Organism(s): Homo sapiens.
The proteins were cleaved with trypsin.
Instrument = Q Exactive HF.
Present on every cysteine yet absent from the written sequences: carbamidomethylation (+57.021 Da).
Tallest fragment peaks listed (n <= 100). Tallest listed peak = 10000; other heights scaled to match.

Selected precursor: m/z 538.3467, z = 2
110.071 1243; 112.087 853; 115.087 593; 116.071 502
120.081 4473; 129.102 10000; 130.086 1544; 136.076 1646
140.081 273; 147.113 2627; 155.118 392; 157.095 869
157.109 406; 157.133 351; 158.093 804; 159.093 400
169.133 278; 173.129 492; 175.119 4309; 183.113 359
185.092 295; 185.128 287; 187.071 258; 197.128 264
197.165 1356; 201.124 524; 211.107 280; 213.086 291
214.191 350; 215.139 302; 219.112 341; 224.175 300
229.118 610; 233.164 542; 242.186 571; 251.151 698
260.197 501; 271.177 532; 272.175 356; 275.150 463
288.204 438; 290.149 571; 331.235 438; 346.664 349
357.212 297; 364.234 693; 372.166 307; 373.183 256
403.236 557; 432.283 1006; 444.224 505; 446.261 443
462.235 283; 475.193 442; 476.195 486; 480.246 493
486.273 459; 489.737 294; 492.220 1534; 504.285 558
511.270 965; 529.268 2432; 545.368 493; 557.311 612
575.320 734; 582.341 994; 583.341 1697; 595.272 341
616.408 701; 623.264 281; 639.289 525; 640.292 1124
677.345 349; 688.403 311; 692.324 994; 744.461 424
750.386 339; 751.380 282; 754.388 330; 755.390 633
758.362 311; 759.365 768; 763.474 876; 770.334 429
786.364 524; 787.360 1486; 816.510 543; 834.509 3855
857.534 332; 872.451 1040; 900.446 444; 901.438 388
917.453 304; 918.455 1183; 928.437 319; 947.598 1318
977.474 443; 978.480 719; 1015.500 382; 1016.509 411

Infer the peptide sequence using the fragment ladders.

For the precursor at m/z 538.3467 in charge state 2+, the neutral mass is 1074.679 Da.

y-ion series, C-terminus onward, starting at 19.018 (water plus a proton):
y1 147.113: +128.095 = K
y2 260.197: +113.084 = L/I
y3 331.235: +71.038 = A
y4 432.283: +101.048 = T
y5 545.368: +113.085 = L/I
y6 616.408: +71.040 = A
y7 763.474: +147.066 = F
y8 834.509: +71.035 = A
y9 947.598: +113.089 = L/I
How far from the last y ion to MH+? 128.09 = K

In the b series, reading runs from the N-terminus and begins at a proton (1.007):
b2 242.186: +241.179 = a gap that fits K + L/I (order open)
b(n) 816.510: +574.324 = an unassigned stretch
Delta mass, final b ion to full peptide (MH+ minus water): 241.17 = a gap that fits K + L/I (order open)

The peptide assignment is KIAFAITAIK, for which the calculated mass is 1074.680 Da. These steps cannot tell L from I.

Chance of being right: 0.99
Annotated peaks:
y1+ 147.113
y2+ 260.197
y3+ 331.235
y4+ 432.283
y5+ 545.368
y6+ 616.408
y7+ 763.474
y8+ 834.509
y9+ 947.598
b2+ 242.186
b8+ 816.510
y1-H2O+ 129.102
y1-NH3+ 130.086
b2-H2O+ 224.175
b7-H2O++ 364.234
a2+ 214.191
internal AFA 290.149
internal AITA 357.212
internal IAFA 403.236
imm(F) 120.081